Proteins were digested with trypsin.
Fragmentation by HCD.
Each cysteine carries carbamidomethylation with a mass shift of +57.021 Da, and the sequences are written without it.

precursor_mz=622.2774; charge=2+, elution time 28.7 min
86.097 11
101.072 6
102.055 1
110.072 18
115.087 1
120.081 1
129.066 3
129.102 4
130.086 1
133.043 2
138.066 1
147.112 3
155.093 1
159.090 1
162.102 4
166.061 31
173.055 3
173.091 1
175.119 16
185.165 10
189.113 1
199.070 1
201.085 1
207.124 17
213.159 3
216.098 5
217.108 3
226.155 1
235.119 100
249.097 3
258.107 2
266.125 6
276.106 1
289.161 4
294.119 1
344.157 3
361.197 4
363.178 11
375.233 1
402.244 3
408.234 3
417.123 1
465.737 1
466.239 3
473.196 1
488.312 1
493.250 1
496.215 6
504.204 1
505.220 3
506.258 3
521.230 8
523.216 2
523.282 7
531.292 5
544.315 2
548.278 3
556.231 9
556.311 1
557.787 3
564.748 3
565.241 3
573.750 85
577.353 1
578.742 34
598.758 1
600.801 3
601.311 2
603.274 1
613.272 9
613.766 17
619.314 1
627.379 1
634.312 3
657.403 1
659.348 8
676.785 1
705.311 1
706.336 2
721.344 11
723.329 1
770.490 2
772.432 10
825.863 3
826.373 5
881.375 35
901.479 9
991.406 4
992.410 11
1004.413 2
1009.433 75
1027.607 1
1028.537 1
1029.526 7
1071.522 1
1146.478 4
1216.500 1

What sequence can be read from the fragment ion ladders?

The precursor at m/z 622.2774, charge 2+, has a neutral mass of 1242.540 Da.

y ladder, starting at 19.018 for water plus a proton, read from the C-terminus:
y1 175.119: +156.101 = R
y2 361.197: +186.078 = W
y3 521.230: +160.033 = C(+57.02)
y4 634.312: +113.082 = L/I
y5 721.344: +87.032 = S
y6 881.375: +160.031 = C(+57.02)
y7 1009.433: +128.058 = Q
Subtract the last y ion from the whole peptide (MH+): 234.11 = possibly A + Y, or F + S, or H + P

b ions: N-terminus first, starting mass one proton (1.007):
b2 235.119: +234.112 = possibly A + Y, or F + S, or H + P
b3 363.178: +128.059 = Q
b 723.329: +360.151 = a gap of unknown composition
Last b ion to MH+ minus water: 502.21 = a gap of unknown composition

So far the sequence reads [234.112]QCSLCWR, with masses in place of the unread parts. I and L are not distinguished.

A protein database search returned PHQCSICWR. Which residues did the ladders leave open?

PH weighs 234.112, for the gap of 234.112.
The peptide's calculated mass is 1242.539 Da.

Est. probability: 99%
Assigned peaks:
* 86.097 = immonium L/I
* 101.072 = immonium Q
* 110.072 = immonium H
* 133.043 = immonium C(cam)
* 159.090 = immonium W
* 175.119 = y1
* 207.124 = a2
* 217.108 = b2-H2O
* 235.119 = b2
* 266.125 = internal HQ
* 361.197 = y2
* 363.178 = b3
* 496.215 = y7-H2O++
* 504.204 = y3-NH3
* 505.220 = y7++
* 521.230 = y3
* 564.748 = y8-H2O++
* 565.241 = y8-NH3++
* 573.750 = y8++
* 613.272 = prec-H2O++
* 613.766 = prec-NH3++
* 634.312 = y4
* 705.311 = b6-H2O
* 721.344 = y5
* 723.329 = b6
* 881.375 = y6
* 992.410 = y7-NH3
* 1009.433 = y7